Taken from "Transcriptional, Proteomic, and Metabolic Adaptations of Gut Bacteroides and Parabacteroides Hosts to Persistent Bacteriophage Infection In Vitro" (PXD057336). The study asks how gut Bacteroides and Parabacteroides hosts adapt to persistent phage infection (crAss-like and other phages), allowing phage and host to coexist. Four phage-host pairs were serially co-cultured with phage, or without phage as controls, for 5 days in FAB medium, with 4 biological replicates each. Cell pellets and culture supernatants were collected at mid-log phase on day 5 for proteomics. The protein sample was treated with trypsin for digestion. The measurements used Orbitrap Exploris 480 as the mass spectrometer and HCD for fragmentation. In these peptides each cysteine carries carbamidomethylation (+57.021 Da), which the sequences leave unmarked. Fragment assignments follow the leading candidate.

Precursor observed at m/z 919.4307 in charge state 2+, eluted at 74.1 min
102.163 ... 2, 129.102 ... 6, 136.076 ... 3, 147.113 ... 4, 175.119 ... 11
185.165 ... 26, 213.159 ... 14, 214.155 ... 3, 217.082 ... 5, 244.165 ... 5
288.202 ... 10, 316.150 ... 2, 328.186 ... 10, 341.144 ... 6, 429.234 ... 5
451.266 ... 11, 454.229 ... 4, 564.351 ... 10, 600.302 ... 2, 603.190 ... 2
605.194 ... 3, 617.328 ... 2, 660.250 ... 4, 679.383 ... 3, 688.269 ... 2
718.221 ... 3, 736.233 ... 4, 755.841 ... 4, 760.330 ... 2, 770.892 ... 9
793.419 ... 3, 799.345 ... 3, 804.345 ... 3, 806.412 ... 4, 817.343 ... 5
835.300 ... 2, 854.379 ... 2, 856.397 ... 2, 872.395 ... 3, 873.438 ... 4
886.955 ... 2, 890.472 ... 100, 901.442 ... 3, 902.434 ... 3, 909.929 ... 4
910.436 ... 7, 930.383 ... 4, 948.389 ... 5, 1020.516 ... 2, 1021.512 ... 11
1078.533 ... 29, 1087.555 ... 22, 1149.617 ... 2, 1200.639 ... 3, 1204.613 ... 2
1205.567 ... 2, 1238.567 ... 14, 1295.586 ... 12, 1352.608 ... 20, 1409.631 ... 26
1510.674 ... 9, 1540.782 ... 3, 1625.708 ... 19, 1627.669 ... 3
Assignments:
* 136.076 = Y immonium
* 175.119 = y1
* 185.165 = a2
* 213.159 = b2
* 217.082 = int(DT)
* 288.202 = y2
* 316.150 = int(VDT)
* 328.186 = b3
* 429.234 = b4
* 451.266 = y3
* 564.351 = y4
* 600.302 = b7
* 679.383 = y5
* 755.841 = y14++
* 760.330 = b8
* 793.419 = y6
* 799.345 = b9-H2O
* 804.345 = y15-H2O++
* 817.343 = b9
* 854.379 = y16-NH3++
* 873.438 = y7-NH3
* 890.472 = y7
* 930.383 = b10-H2O
* 948.389 = b10
* 1021.512 = y8
* 1078.533 = y9
* 1238.567 = y10
* 1295.586 = y11
* 1352.608 = y12
* 1409.631 = y13
* 1510.674 = y14
* 1625.708 = y15
Proposed peptides:
#1 IVDTGGGCGMPNDLYLR - 99%
PTMs: only the fixed ones
Elemental formula: C77H124N22O26S2
Calculated mass: 1836.8499 Da
Precursor error: -1.6 ppm
Share of listed intensity explained: 75%
Cleavages seen: 15 of 16
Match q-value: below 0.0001
Order not fixed by the main ion series: I1-V2